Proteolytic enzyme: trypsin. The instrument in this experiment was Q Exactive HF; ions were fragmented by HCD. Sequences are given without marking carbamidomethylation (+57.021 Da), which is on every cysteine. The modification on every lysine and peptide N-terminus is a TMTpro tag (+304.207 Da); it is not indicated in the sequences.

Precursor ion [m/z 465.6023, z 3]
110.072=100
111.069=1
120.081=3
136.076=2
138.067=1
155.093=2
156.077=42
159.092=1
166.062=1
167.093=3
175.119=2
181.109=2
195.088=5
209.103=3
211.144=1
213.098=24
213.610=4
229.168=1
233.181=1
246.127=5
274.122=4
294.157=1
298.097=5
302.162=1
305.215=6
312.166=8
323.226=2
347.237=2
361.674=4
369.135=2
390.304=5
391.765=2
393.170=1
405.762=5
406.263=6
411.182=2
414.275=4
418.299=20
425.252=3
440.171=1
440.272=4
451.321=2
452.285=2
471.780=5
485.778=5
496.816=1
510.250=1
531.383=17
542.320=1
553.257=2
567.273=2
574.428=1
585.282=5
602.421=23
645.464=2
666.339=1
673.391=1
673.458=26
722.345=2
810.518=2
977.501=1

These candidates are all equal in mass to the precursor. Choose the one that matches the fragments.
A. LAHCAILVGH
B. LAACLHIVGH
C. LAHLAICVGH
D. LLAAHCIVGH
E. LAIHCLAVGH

The answer is D, LLAAHCIVGH. Ion types: b and y; matched: 8 for A, 8 for B, 9 for C, 16 for D and 7 for E.

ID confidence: 99%
Explained peaks: 156.077 (y1); 213.098 (y2); 312.166 (y3); 425.252 (y4); 585.282 (y5); 722.345 (y6); 361.674 (y6 2+); 977.501 (y9); 418.299 (b1); 531.383 (b2); 602.421 (b3); 673.458 (b4); 810.518 (b5); 405.762 (b5 2+); 485.778 (b6 2+); 542.320 (b7 2+); 138.067 (y1-H2O); 195.088 (y2-H2O); 294.157 (y3-H2O); 390.304 (a1); 574.428 (a3); 645.464 (a4); 181.109 (internal-AH-CO); 209.103 (internal-AH); 246.127 (internal-CI-CO); 274.122 (internal-CI); 298.097 (internal-HC); 369.135 (internal-AHC); 411.182 (internal-HCI); 440.171 (internal-AAHC); 510.250 (internal-HCIV); 110.072 (imm. H); 305.215 (whole tag)